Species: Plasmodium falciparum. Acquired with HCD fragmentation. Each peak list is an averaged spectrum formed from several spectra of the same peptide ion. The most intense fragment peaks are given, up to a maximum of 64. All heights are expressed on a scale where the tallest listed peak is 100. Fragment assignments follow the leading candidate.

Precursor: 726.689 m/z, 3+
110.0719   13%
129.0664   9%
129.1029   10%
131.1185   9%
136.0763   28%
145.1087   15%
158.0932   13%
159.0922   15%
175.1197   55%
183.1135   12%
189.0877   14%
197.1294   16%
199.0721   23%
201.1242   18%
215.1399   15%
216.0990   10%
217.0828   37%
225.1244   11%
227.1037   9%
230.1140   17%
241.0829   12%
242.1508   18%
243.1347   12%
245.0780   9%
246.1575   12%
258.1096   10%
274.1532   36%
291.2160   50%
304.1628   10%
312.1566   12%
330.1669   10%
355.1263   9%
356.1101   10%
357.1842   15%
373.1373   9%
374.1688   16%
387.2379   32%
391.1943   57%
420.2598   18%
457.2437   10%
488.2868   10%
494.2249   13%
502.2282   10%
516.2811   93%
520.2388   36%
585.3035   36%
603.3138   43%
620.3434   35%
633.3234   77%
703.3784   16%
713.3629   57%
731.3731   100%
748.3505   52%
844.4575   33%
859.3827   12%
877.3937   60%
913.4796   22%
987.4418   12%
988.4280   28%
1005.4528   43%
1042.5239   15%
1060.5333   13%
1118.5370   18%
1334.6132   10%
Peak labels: y1+ = 175.1197, y2+ = 304.1628, y3+ = 391.1943, y4+ = 520.2388, y5+ = 633.3234, y6+ = 748.3505, y7+ = 877.3937, y8+ = 1005.4528, y9+ = 1118.5370, y11+ = 1334.6132, b1+ = 274.1532, b2+ = 387.2379, b3+ = 516.2811, b4+ = 603.3138, b5+ = 731.3731, b6+ = 844.4575, b8+ = 1060.5333, y1-NH3+ = 158.0932, y3-NH3+ = 374.1688, y4-H2O+ = 502.2282, y7-H2O+ = 859.3827, y8-H2O+ = 987.4418, y8-NH3+ = 988.4280, y8-H2O++ = 494.2249, b4-H2O+ = 585.3035, b5-H2O+ = 713.3629, b7-H2O+ = 913.4796, b8-H2O+ = 1042.5239, a1+ = 246.1575, a3+ = 488.2868, a5+ = 703.3784, internal-IS-H2O = 183.1135, internal-ES-CO = 189.0877, internal-ES-H2O = 199.0721, internal-IS = 201.1242, internal-LE-CO = 215.1399, internal-SQ = 216.0990, internal-ES = 217.0828, internal-LE-H2O = 225.1244, internal-QE-CO = 230.1140, internal-QI = 242.1508, internal-LE = 243.1347, internal-ED = 245.0780, internal-QE = 258.1096, internal-LES-H2O = 312.1566, internal-LES = 330.1669, internal-QED-H2O = 355.1263, internal-QED = 373.1373, tag ion = 145.1087
Peptide call: [iTRAQ4plex]-ELESQISELQEDLESER
Confidence: 0.99
Calculated mass: 2177.0457 Da
Intensity explained: 83%
Order not shown by the fragments: S7-E8